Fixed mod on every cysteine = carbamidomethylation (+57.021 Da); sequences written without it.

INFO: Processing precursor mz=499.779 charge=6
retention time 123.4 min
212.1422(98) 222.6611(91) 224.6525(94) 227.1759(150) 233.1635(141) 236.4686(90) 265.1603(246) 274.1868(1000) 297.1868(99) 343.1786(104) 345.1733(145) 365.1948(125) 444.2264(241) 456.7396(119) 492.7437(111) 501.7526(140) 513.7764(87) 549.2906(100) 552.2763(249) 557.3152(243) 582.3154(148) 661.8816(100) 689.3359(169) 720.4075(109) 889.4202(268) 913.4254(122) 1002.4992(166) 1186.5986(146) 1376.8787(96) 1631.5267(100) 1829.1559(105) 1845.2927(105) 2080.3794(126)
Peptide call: M(ox)KPALLILNHLEPAHLALIAEHYDVR - strong
Chemical formula: C137H221N37O36S
Intensity explained: 57%
Backbone bonds with an ion: 7 of 25
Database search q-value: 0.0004
Source protein: D-isomer specific 2-hydroxyacid dehydrogenase, NAD-binding (Rmet_5796, Q1LB21)
Observed mass: 2992.630 Da
Peptide ends: one end was not made by the enzyme
Residues whose order the peaks leave open: M1-A4, L6-L18, A20-E21, Y23-D24, V25-R26
Fragment ions: 274.19 is y2 +VR; 552.28 is y4 +YD; 689.34 is y5 +H; 345.17 is y5^2+; 889.42 is y7 +AE; 1002.50 is y8 +I; 501.75 is y8^2+; 444.23 is b4; 557.32 is b5 +L; 492.74 is y8-H2O^2+; 549.29 is y9-H2O^2+; 227.18 is LL internal; 365.19 is LNH internal

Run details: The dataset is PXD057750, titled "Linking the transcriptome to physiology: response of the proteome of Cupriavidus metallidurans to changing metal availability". The sample was taken from Cupriavidus metallidurans CH34. Enzyme: trypsin. Data were collected with HCD fragmentation on Orbitrap Exploris 480.